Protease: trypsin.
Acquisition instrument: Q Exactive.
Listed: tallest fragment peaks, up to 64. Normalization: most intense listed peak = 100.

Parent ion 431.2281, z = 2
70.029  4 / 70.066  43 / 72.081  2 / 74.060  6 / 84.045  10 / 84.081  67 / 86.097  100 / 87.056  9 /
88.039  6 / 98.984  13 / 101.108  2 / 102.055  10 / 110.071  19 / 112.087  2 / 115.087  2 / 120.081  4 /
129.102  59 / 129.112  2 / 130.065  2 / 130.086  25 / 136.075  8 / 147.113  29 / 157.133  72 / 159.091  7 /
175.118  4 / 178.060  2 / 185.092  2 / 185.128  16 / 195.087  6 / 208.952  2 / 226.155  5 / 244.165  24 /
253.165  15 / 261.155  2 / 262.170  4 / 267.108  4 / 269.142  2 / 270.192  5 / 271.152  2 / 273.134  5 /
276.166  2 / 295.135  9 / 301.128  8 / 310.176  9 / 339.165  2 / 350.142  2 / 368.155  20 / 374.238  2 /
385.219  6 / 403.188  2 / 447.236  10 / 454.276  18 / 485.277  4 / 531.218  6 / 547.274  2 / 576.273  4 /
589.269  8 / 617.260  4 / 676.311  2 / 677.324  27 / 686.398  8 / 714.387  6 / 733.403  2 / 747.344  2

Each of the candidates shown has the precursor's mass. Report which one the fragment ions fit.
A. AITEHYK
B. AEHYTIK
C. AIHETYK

It is A, AITEHYK. Matched b and y ions per candidate: 7 for A, 1 for B and 5 for C.

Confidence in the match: secure, 98%
Ion assignments: 74.060 = immonium T, 84.045 = immonium E-H2O, 84.081 = immonium K-NH3, 86.097 = immonium L/I, 101.108 = immonium K, 102.055 = immonium E, 110.071 = immonium H, 129.102 = y1-H2O, 130.086 = y1-NH3, 136.075 = immonium Y, 147.113 = y1, 157.133 = a2, 185.128 = b2, 267.108 = int EH, 273.134 = int HY-CO, 301.128 = int HY, 310.176 = y2, 339.165 = y5²⁺, 350.142 = int TEH-H2O, 368.155 = int TEH, 447.236 = y3, 531.218 = int TEHY, 576.273 = y4, 677.324 = y5